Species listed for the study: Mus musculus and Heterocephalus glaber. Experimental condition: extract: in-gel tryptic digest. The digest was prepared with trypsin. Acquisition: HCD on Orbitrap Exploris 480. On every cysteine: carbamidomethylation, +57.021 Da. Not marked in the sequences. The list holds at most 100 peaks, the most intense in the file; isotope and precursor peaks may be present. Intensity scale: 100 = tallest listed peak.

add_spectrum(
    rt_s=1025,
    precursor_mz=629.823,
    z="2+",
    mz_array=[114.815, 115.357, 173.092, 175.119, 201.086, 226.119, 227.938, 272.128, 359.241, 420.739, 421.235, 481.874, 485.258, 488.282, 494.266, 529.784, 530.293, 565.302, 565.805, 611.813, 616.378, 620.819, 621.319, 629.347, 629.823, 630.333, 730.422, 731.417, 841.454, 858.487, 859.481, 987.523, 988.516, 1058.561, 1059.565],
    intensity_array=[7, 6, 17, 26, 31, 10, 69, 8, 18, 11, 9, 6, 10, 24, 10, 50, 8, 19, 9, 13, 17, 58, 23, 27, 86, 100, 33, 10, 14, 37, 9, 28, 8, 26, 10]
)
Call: EAAEQNKEAIR
Probability: 99%
Modifications: none
Calculated mass: 1257.6313 Da
Precursor neutral mass: 1257.631 Da
Residues the ladder does not order: A9-I10
Peak assignments:
629.823 → prec(2+)
620.819 → prec-H2O(2+)
529.784 → y9(2+)
858.487 → y7
730.422 → y6
201.086 → b2
987.523 → y8
1058.561 → y9
175.119 → y1
488.282 → y4
621.319 → prec-H2O(2+) isotope
565.302 → y10(2+)
359.241 → y3
616.378 → y5
173.092 → a2
841.454 → y7-NH3
420.739 → y7-H2O(2+)
494.266 → y8(2+)
1059.565 → y9 isotope
485.258 → y8-H2O(2+)
421.235 → y7-NH3(2+)
565.805 → y10(2+) isotope
272.128 → b3